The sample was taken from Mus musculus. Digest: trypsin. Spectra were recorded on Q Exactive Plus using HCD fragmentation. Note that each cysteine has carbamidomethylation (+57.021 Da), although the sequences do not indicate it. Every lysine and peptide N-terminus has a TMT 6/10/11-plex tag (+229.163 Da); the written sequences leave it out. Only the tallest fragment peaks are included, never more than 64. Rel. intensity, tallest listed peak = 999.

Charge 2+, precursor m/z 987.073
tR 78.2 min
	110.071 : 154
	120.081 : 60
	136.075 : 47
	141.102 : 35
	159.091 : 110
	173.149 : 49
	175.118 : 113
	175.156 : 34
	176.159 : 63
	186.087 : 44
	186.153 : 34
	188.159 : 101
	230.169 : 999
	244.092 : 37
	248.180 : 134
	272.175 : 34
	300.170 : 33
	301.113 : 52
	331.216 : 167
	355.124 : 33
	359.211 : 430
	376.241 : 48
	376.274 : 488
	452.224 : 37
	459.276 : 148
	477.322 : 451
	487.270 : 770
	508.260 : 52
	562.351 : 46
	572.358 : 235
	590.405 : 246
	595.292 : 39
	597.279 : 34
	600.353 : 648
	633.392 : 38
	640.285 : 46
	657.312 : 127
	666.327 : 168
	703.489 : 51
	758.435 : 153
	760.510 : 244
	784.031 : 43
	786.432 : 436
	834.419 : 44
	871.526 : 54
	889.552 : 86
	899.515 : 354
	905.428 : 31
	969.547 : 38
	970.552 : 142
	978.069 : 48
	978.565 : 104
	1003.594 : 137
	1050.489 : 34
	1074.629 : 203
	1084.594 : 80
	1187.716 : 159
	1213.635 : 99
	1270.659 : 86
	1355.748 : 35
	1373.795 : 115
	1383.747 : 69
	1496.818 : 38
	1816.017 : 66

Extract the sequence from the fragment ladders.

The neutral mass is 1972.131 Da for the 2+ precursor at m/z 987.073.

The y ions, taken from the C-terminus, build up from water plus a proton (19.018):
y1 376.274: +357.256 = K(+229.16)
y2 477.322: +101.048 = T
y3 590.405: +113.083 = L/I
y4 703.489: +113.084 = L/I
y5 760.510: +57.021 = G
y6 889.552: +129.042 = E
y7 1003.594: +114.042 = N
y8 1074.629: +71.035 = A
y9 1187.716: +113.087 = L/I
y10 1373.795: +186.079 = W
Interval from the last y ion to the full peptide (MH+): 599.34 = an unassigned stretch

Start at 1.007 (a proton) and follow the b series from the N-terminus:
b1 359.211: +358.204 = E with the terminal +229.16
b2 487.270: +128.059 = Q
b3 600.353: +113.083 = L/I
b4 786.432: +186.079 = W
b5 899.515: +113.083 = L/I
b6 970.552: +71.037 = A
b7 1084.594: +114.042 = N
b8 1213.635: +129.041 = E
b9 1270.659: +57.024 = G
b10 1383.747: +113.088 = L/I
b11 1496.818: +113.071 = L/I
Spacing between the final b ion and MH+ minus water: 458.31 = a gap (could be K(+229.16) + T, in either order)

The matching sequence is EQLWLANEGLITK, which has a calculated mass of 1972.140 Da. The masses do not tell L from I, so that choice is not read from the ladders.

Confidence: 0.99
Labelled peaks:
y1+: 376.274
y2+: 477.322
y3+: 590.405
y4+: 703.489
y5+: 760.510
y6+: 889.552
y7+: 1003.594
y8+: 1074.629
y9+: 1187.716
y10+: 1373.795
b1+: 359.211
b2+: 487.270
b3+: 600.353
b4+: 786.432
b5+: 899.515
b6+: 970.552
b7+: 1084.594
b8+: 1213.635
b9+: 1270.659
b10+: 1383.747
b11+: 1496.818
a1+: 331.216
a2+: 459.276
a3+: 572.358
a4+: 758.435
a5+: 871.526
a10+: 1355.748
precursor-H2O++: 978.069
precursor-NH3++: 978.565
internal AN: 186.087
internal NE: 244.092
internal LW-CO: 272.175
internal LW: 300.170
internal NEG: 301.113
imm W: 159.091
tag ion: 230.169